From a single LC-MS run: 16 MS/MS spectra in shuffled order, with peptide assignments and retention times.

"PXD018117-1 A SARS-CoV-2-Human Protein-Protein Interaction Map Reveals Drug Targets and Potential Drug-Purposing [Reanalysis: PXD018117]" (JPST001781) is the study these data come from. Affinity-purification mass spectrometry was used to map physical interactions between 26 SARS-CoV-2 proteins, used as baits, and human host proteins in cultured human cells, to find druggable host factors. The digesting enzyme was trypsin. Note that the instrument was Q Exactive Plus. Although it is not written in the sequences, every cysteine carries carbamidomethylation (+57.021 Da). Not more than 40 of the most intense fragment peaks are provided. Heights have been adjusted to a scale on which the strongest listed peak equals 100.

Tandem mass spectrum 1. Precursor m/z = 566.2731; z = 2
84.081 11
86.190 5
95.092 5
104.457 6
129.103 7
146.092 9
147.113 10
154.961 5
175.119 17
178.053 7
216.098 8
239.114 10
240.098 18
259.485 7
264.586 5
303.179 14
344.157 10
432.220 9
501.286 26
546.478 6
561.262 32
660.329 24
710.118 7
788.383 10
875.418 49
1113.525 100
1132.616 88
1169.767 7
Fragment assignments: 175.119 y1; 303.179 y2; 432.220 y3; 561.262 y4; 660.329 y5; 788.383 y6; 875.418 y7; 344.157 b3; 239.114 b2-H2O; 240.098 b2-NH3
Call: QQSQVEEQR (99%)
tR = 10.1 min

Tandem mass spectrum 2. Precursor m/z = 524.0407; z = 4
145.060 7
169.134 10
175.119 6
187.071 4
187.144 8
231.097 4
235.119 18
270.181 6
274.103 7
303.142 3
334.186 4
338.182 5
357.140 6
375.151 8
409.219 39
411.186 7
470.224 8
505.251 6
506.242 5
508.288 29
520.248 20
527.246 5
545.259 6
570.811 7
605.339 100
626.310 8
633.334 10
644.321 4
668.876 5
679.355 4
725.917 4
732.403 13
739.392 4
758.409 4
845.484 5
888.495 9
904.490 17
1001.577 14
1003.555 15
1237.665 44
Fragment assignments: 175.119 y1; 338.182 y2; 409.219 y3; 508.288 y4; 605.339 y5; 904.490 y8; 1003.555 y9; 570.811 y10 2+; 1237.665 y11; 668.876 y12 2+; 145.060 b2; 274.103 b3; 375.151 b4; 545.259 b6; 644.321 b7; 357.140 b4-H2O; 470.224 b5-H2O; 527.246 b6-H2O; 626.310 b7-H2O; 739.392 b8-H2O; 679.355 b14-H2O 2+; 187.071 internal-GE; 231.097 internal-ET; 235.119 internal-PH; 270.181 internal-LGV; 334.186 internal-VPH; 520.248 internal-PHVGE; 633.334 internal-PHVGEI
Call: SGETLGVLVPHVGEIPVAYR (99%)
tR = 47.0 min

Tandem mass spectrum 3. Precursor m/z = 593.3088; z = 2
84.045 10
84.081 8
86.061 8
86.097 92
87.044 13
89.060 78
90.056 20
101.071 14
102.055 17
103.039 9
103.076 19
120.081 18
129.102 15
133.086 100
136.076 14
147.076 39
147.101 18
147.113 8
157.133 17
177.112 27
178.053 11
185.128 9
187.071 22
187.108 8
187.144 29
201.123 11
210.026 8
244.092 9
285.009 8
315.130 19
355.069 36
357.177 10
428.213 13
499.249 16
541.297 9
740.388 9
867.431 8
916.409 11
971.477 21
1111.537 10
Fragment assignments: 90.056 y1; 147.076 y2; 185.128 b2; 357.177 b4; 428.213 b5; 541.297 b6; 740.388 b9; 315.130 y4-H2O; 157.133 a2; 244.092 internal-GDA; 84.045 E-H2O immonium; 86.097 L/I immonium; 102.055 E immonium
Call: AIGDAIAAGLGEGA (99%)
tR = 44.8 min

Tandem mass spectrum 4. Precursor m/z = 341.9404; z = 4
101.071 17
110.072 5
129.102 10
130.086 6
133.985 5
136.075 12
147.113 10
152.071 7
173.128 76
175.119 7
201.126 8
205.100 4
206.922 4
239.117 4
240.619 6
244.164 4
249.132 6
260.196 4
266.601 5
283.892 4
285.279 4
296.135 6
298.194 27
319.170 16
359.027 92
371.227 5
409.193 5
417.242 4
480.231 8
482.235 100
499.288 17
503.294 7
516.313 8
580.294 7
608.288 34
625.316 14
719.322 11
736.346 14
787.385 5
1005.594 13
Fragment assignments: 147.113 y1; 260.196 y2; 516.313 y4; 409.193 b3; 205.100 b3 2+; 480.231 b4; 240.619 b4 2+; 608.288 b5; 736.346 b6; 129.102 y1-H2O; 130.086 y1-NH3; 371.227 y3-NH3; 499.288 y4-NH3; 296.135 b5-NH3 2+; 719.322 b6-NH3; 580.294 a5; 101.071 Q immonium; 110.072 H immonium
Call: RHDAQQLQQLK (99%)
tR = 14.4 min

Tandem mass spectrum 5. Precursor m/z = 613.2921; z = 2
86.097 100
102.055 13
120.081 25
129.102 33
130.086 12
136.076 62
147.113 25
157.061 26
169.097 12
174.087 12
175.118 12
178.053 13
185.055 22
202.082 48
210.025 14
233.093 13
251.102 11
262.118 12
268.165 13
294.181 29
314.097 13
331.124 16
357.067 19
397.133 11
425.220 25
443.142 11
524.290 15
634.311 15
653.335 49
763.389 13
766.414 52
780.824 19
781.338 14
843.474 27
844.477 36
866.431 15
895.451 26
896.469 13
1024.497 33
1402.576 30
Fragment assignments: 147.113 y1; 294.181 y2; 425.220 y3; 524.290 y4; 653.335 y5; 766.414 y6; 895.451 y7; 1024.497 y8; 202.082 b2; 331.124 b3; 129.102 y1-H2O; 130.086 y1-NH3; 185.055 b2-NH3; 314.097 b3-NH3; 443.142 b4-NH3; 174.087 a2; 86.097 L/I immonium; 102.055 E immonium; 120.081 F immonium
Call: SNEEIEVMFK (99%)
tR = 38.5 min

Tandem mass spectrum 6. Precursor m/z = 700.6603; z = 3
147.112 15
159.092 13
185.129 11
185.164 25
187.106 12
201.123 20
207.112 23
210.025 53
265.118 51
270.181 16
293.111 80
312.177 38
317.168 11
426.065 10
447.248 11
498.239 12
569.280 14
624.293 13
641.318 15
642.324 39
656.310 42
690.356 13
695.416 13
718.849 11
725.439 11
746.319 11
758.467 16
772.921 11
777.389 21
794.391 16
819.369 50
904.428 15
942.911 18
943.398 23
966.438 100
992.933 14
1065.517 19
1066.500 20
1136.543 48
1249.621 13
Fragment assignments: 312.177 y2; 498.239 y4; 569.280 y5; 656.310 y6; 819.369 y7; 966.438 y8; 1136.543 y10; 1249.621 y11; 904.428 y16 2+; 293.111 b2; 265.118 a2; 185.129 internal-LA; 201.123 internal-LS
Call: YELSDNELAVFYSAADHR (99%)
tR = 48.1 min

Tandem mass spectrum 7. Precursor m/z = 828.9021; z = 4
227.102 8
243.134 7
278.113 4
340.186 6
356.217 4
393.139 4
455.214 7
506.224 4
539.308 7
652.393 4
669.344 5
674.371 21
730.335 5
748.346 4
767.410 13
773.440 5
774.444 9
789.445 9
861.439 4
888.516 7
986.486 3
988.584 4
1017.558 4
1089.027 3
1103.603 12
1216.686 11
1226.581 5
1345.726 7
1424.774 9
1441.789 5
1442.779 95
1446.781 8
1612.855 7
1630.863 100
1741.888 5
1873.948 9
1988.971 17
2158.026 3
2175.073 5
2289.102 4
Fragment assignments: 539.308 y4; 652.393 y5; 789.445 y6; 888.516 y7; 1017.558 y8; 1345.726 y11; 1446.781 y12; 767.410 y13 2+; 1630.863 y14; 1873.948 y16; 1988.971 y17; 2175.073 y18; 2289.102 y19; 1226.581 y20 2+; 243.134 b2; 356.217 b3; 748.346 b6; 861.439 b7; 1612.855 y14-H2O; 1741.888 y15-H2O; 986.486 y17-NH3 2+; 2158.026 y18-NH3; 730.335 b6-H2O; 227.102 internal-EP; 278.113 internal-YN; 393.139 internal-YND; 506.224 internal-LYND
Call: EILYNDIYNWDNEPSTNTLEVHIHNLR (99%)
tR = 48.9 min

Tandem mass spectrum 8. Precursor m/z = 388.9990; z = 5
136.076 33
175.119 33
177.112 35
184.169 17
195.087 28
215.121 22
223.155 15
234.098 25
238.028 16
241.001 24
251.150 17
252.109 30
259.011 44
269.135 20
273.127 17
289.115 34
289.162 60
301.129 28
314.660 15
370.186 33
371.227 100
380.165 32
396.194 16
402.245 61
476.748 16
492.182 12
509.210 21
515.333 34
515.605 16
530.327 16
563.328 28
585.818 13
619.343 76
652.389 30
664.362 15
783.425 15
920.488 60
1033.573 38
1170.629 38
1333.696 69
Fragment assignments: 175.119 y1; 289.162 y3; 402.245 y4; 515.333 y5; 652.389 y6; 783.425 y7; 920.488 y8; 1033.573 y9; 1170.629 y10; 585.818 y10 2+; 1333.696 y11; 195.087 b2; 252.109 b3; 380.165 b4; 509.210 b5; 234.098 b3-H2O; 492.182 b5-NH3; 223.155 internal-HI-CO; 251.150 internal-HI; 301.129 internal-YH; 136.076 Y immonium
Call: HGGQEVYHIHMHLLGGR (99%)
tR = 27.3 min

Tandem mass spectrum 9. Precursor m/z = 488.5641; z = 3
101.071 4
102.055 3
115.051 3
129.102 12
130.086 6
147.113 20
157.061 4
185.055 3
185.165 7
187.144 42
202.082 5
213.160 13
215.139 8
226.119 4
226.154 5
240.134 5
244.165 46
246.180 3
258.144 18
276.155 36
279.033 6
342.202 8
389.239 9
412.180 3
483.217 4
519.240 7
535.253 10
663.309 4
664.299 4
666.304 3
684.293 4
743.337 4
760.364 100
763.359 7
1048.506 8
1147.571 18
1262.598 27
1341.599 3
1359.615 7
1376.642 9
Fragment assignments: 147.113 y1; 276.155 y2; 519.240 y4; 666.304 y5; 763.359 y6; 1048.506 y8; 1147.571 y9; 1262.598 y10; 1376.642 y11; 202.082 b2; 129.102 y1-H2O; 130.086 y1-NH3; 258.144 y2-H2O; 1359.615 y11-NH3; 185.055 b2-NH3; 684.293 b6-NH3; 102.055 E immonium
Call: SNDVREPFNEEK (99%)
tR = 19.5 min

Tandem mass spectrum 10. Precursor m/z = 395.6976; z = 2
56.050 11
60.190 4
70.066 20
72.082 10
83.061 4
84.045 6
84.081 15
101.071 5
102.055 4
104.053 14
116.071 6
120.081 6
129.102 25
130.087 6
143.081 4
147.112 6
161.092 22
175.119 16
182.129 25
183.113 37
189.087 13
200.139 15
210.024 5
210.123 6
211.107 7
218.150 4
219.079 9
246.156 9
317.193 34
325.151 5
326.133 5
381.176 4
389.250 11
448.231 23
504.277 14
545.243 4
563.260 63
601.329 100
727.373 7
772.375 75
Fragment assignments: 175.119 y1; 246.156 y2; 317.193 y3; 448.231 y4; 563.260 y5; 545.243 b5; 210.123 b2-H2O; 211.107 b2-NH3; 325.151 b3-H2O; 326.133 b3-NH3; 101.071 a1; 200.139 a2; 72.082 V immonium; 84.045 Q-NH3 immonium; 104.053 M immonium
Call: QVDMAAR (99%)
tR = 13.4 min

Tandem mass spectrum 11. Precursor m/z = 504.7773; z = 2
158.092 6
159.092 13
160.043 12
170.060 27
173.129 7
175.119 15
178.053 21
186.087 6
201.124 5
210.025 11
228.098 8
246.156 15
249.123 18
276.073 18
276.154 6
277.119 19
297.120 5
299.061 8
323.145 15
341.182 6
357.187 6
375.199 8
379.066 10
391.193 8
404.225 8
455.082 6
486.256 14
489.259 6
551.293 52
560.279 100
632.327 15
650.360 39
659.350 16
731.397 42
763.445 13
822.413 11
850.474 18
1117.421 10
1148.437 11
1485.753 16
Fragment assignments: 175.119 y1; 404.225 y3; 551.293 y4; 650.360 y5; 763.445 y6; 850.474 y7; 158.092 y1-NH3; 228.098 b3-H2O; 341.182 b4-H2O
Call: GTSLVFTQR (99%)
tR = 27.7 min

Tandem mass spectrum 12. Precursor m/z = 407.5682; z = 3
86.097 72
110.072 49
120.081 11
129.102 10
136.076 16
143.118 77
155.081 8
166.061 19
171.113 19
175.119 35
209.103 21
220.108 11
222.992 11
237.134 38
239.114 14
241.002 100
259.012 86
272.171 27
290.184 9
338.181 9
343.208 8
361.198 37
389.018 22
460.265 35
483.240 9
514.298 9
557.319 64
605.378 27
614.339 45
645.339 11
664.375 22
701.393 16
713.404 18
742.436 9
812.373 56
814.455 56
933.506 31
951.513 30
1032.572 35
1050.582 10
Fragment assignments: 175.119 y1; 361.198 y2; 460.265 y3; 557.319 y4; 614.339 y5; 713.404 y6; 814.455 y7; 951.513 y8; 1050.582 y9; 171.113 b2; 664.375 b7; 933.506 y8-H2O; 1032.572 y9-H2O; 143.118 a2; 155.081 internal-GP; 237.134 internal-VH; 239.114 internal-HT; 338.181 internal-VHT; 110.072 H immonium
Call: AVVHTVGPVWR (99%)
tR = 27.4 min

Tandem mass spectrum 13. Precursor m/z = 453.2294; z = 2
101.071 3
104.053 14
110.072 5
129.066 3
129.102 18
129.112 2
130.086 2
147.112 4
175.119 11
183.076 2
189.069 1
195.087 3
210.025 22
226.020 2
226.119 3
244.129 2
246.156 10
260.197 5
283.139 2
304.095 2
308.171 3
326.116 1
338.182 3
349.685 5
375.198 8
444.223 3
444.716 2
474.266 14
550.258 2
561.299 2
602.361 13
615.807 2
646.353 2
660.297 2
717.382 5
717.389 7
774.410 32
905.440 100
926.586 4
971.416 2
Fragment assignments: 175.119 y1; 246.156 y2; 375.198 y3; 474.266 y4; 602.361 y5; 717.389 y6; 774.410 y7; 189.069 b2; 304.095 b3; 660.297 b6; 444.223 p-H2O 2+; 444.716 p-NH3 2+; 104.053 M immonium; 129.112 R immonium
Call: MGDKVEAR (99%)
tR = 9.9 min

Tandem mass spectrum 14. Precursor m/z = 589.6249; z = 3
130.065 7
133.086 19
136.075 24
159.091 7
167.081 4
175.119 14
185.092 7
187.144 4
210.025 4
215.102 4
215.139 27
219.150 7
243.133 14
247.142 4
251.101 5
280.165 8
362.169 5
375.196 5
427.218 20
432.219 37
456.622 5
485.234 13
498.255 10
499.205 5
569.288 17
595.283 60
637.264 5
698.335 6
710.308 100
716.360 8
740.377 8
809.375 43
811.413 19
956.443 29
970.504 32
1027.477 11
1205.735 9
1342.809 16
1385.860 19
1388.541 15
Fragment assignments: 175.119 y1; 375.196 y3; 432.219 y4; 595.283 y5; 710.308 y6; 809.375 y7; 956.443 y8; 1027.477 y9; 243.133 b2; 427.218 b4; 740.377 b7; 811.413 b8; 215.139 a2; 167.081 internal-PS-H2O; 185.092 internal-PS; 215.102 internal-VD; 219.150 internal-FV-CO; 247.142 internal-FV; 362.169 internal-FVD; 498.255 internal-PSLEA; 569.288 internal-PSLEAA; 136.075 Y immonium
Call: IEPSLEAAFVDYGAER (99%)
tR = 48.8 min

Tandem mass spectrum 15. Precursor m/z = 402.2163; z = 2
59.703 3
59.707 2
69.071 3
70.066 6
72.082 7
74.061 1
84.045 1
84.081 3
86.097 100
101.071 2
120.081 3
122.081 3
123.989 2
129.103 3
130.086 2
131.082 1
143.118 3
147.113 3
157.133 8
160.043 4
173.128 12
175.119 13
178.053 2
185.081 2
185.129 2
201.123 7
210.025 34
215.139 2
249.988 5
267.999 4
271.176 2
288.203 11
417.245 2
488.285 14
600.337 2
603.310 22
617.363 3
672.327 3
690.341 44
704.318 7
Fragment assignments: 175.119 y1; 288.203 y2; 417.245 y3; 488.285 y4; 603.310 y5; 690.341 y6; 201.123 b2; 271.176 y2-NH3; 672.327 y6-H2O; 173.128 a2; 84.045 E-H2O immonium; 86.097 L/I immonium
Call: ISDAELR (99%)
tR = 17.9 min

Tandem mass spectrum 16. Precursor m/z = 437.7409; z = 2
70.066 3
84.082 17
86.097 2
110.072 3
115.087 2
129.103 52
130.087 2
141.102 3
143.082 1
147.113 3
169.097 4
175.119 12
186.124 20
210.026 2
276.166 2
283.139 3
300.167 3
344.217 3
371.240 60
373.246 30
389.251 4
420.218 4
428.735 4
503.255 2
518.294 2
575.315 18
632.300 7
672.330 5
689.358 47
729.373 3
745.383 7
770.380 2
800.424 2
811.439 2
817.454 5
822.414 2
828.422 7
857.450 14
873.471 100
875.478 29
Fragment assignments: 175.119 y1; 276.166 y2; 389.251 y3; 518.294 y4; 575.315 y5; 689.358 y6; 817.454 y7; 186.124 b2; 300.167 b3; 371.240 y3-H2O; 672.330 y6-NH3; 800.424 y7-NH3; 169.097 b2-NH3; 283.139 b3-NH3; 428.735 p-H2O 2+; 84.082 K-NH3 immonium; 86.097 L/I immonium
Call: GKNGELTR (99%)
tR = 9.1 min